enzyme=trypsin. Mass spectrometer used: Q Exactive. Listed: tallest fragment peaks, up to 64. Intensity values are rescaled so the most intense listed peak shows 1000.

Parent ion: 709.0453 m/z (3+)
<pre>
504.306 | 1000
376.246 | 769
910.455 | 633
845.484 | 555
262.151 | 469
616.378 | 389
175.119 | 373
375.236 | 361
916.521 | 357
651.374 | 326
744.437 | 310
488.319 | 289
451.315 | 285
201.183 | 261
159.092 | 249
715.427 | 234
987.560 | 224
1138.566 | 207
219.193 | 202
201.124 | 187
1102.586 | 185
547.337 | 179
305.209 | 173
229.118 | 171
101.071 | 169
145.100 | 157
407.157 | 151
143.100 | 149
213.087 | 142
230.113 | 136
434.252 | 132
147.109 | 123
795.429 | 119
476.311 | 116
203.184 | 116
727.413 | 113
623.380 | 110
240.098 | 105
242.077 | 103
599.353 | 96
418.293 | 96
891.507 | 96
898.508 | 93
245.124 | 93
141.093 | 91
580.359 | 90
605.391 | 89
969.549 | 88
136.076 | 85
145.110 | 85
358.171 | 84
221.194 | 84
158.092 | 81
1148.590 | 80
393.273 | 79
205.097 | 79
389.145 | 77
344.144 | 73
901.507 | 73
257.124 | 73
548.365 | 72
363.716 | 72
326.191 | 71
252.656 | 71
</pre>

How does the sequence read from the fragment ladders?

The precursor m/z of 709.0453 at charge 3+ translates to a neutral mass of 2124.114 Da.

From the C-terminus, the y series, with water plus one proton (19.018) as its origin:
y1 175.119: +156.101 = R
y2 262.151: +87.032 = S
y3 375.236: +113.085 = L/I
y4 488.319: +113.083 = L/I
y5 616.378: +128.059 = Q
y6 744.437: +128.059 = Q
y7 845.484: +101.047 = T
y8 916.521: +71.037 = A
y9 987.560: +71.039 = A
y10 1102.586: +115.026 = D
The whole peptide (MH+) lies 1022.54 above the last y ion, matching a gap of unknown composition

b fragments, read from the N-terminus, starting with one proton (1.007):
b1 376.246: +375.239 = A with the terminal +304.21
b2 504.306: +128.060 = Q
b3 651.374: +147.068 = F
b5 795.429: +144.055 = possibly G + S
b6 910.455: +115.026 = D
b8 1138.566: +228.111 = possibly D + L/I, or E + V, or M + P

b 910.455 plus y 1102.586 differs from the neutral mass plus two protons by 113.09 = L/I

Reading, N- to C-terminus: [iTRAQ8plex]-AQF[gap 144.055]DLDAATQQLLSR (unresolved stretches are given as masses). L = Leu or Ile.

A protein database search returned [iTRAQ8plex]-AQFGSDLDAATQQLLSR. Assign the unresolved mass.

144.055: GS, 144.053 by calculation
The whole peptide comes to 2124.112 Da, against 2124.114 measured.

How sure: 0.99
Fragment matches: 504.306 is b2 | 376.246 is b1 | 910.455 is b6 | 845.484 is y7 | 262.151 is y2 | 616.378 is y5 | 175.119 is y1 | 375.236 is y3 | 916.521 is y8 | 651.374 is b3 | 744.437 is y6 | 488.319 is y4 | 987.560 is y9 | 1138.566 is b8 | 201.124 is internal-LS | 1102.586 is y10 | 229.118 is internal-DL | 101.071 is Imm-Q | 407.157 is internal-FGSD | 230.113 is internal-TQ | 795.429 is b5 | 476.311 is a2 | 727.413 is y6-NH3 | 623.380 is a3 | 599.353 is y5-NH3 | 898.508 is y8-H2O | 245.124 is y2-NH3 | 969.549 is y9-H2O | 358.171 is internal-TQQ | 158.092 is y1-NH3 | 205.097 is internal-FG | 344.144 is internal-DLD | 257.124 is internal-QQ | 363.716 is y6-H2O^2